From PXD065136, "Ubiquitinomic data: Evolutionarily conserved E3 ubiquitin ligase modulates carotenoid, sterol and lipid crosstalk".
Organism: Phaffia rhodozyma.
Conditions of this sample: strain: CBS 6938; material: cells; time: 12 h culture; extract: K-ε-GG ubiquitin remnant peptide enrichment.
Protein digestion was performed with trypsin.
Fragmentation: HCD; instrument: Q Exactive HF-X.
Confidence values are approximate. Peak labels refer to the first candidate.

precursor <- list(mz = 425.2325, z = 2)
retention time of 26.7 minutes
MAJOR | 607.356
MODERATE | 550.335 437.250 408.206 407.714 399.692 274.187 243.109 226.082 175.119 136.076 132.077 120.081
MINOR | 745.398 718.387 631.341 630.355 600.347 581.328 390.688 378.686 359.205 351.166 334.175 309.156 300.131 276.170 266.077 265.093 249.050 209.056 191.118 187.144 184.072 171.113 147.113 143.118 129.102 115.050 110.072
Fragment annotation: 175.12 = y(1) +R; 274.19 = y(2) +V; 437.25 = y(3) +Y; 550.34 = y(4) +L; 607.36 = y(5) +G; 243.11 = b(2) +NQ; 300.13 = b(3) +G; 718.39 = y(6)-NH3; 226.08 = b(2)-NH3; 143.12 = GL-CO internal; 171.11 = GL internal; 334.18 = GLY internal; 136.08 = Y immonium
Sequence: NQGLYVR
P(correct): 0.99
PTMs: none; Calculated mass: 848.4505 Da; Intensity explained: 54%; Bond coverage: 5 of 6; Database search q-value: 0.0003; Source protein: phosphoglucomutase (alpha-D-glucose-1,6-bisphosphate-dependent) (A0A0F7SJW7); Order not fixed by the main ion series: N1-Q2